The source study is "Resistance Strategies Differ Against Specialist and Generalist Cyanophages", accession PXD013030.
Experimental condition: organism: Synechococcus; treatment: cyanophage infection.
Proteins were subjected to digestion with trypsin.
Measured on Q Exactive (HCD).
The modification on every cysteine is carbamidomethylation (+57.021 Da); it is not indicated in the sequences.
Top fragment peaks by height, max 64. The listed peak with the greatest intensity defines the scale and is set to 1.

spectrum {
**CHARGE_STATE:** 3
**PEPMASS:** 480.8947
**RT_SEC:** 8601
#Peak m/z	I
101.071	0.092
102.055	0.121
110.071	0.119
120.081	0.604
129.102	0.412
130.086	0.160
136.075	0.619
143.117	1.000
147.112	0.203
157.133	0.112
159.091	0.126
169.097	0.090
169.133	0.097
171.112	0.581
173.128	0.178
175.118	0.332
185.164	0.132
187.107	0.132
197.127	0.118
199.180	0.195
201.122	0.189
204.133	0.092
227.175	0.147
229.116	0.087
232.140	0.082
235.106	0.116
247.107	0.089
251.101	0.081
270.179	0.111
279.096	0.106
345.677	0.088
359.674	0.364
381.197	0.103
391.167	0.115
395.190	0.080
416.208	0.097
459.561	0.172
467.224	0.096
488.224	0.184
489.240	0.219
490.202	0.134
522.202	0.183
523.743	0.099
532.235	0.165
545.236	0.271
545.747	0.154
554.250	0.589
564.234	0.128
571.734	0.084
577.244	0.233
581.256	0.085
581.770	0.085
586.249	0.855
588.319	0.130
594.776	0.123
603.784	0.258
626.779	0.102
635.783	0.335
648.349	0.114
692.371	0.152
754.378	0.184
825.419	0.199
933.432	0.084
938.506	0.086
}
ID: GLVPAIEAADAM[Oxidation]TK with a calcium ion in place of two protons (+37.947 Da); the site is not settled
Estimated confidence: 40%
Other contenders: none found
Precursor neutral mass: 1439.662 Da
Ion assignments:
| m/z | ion |
|---|---|
| 143.117 | a2 |
| 586.249 | y11^2+ |
| 554.250 | y11-CH4SO^2+ |
| 171.112 | b2 |
| 129.102 | y1-H2O |
| 635.783 | y12^2+ |
| 603.784 | y12-CH4SO^2+ |
| 577.244 | y11-H2O^2+ |
| 147.112 | y1 |
| 459.561 | precursor-CH4SO^3+ |
| 130.086 | y1-NH3 |
| 564.234 | y5-NH3 |
| 391.167 | y11^3+ |
| 270.179 | b3 |
| 626.779 | y12-H2O^2+ |
| 581.256 | y5 |
| 395.190 | y3 |